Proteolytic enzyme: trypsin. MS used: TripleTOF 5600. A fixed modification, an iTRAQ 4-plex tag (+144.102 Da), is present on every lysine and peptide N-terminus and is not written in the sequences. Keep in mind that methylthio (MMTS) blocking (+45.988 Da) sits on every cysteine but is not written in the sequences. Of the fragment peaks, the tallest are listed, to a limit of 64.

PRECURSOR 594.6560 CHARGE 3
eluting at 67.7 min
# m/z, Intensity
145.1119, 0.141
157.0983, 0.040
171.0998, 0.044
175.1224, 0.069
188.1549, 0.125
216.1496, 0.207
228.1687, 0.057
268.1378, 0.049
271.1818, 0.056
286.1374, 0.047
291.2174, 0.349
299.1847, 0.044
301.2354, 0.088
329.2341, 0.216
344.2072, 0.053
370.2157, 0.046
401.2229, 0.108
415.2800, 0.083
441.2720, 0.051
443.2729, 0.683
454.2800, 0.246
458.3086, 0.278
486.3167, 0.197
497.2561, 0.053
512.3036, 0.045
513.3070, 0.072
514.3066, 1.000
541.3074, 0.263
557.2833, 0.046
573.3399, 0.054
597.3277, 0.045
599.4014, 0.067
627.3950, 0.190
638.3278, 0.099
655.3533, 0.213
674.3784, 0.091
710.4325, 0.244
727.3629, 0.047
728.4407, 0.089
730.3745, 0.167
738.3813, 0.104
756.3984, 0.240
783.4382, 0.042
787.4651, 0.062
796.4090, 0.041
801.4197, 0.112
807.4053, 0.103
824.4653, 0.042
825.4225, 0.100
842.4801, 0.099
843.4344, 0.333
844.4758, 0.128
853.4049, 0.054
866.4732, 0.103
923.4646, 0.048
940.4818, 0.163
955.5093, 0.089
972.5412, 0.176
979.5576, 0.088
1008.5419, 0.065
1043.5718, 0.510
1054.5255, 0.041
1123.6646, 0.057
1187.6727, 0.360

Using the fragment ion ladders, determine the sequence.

The 3+ precursor at m/z 594.6560 corresponds to a neutral mass of 1780.946 Da.

Reading from the C-terminal end, the y series starts at water plus a proton (19.018):
y1 291.2174: +272.1996 = K(+144.10)
y2 454.2800: +163.0626 = Y
y3 541.3074: +87.0274 = S
y4 655.3533: +114.0459 = N
y5 756.3984: +101.0451 = T
y6 843.4344: +87.0360 = S
y7 940.4818: +97.0474 = P
y8 1054.5255: +114.0437 = N
Gap between the last y ion and the whole peptide (MH+): 727.43 = a stretch that the mass alone does not identify

b ions, from the N-terminus, starting at a proton (1.007):
b1 216.1496: +215.1423 = A with the terminal +144.10
b2 329.2341: +113.0845 = L/I
b3 443.2729: +114.0388 = N
b4 514.3066: +71.0337 = A
b5 627.3950: +113.0884 = L/I
b6 728.4407: +101.0457 = T
b7 842.4801: +114.0394 = N

Sequence matched: AINALTNPSTNSYK (theoretical mass 1780.956 Da). Telling L from I takes more than these masses.

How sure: very high
Fragment annotation: {"b_4": 514.31, "b_3": 443.27, "y_1": 291.22, "y_6": 843.43, "y_3": 541.31, "y_2": 454.28, "b_6-H2O": 710.43, "y_5": 756.40, "b_2": 329.23, "y_4": 655.35, "b_1": 216.15, "a_4": 486.32, "b_5": 627.40, "y_7": 940.48, "a_1": 188.15, "y_5-H2O": 738.38, "y_6-H2O": 825.42, "y_4-NH3": 638.33, "b_7": 842.48, "b_6": 728.44, "a_2": 301.24, "a_3": 415.28, "a_5": 599.40, "b_9-H2O": 1008.54, "y_7-NH3": 923.46, "y_12 2+": 727.36, "PST internal": 286.14, "b_7-H2O": 824.47, "y_8": 1054.53}
Further peaks fit a co-eluting peptide: AQGLTDAVLR (2+, m/z 594.34): b_2 344.21, b_3 401.22, y_4 458.31, y_6 674.38, y_7 787.47, b_7 801.42, y_9 972.54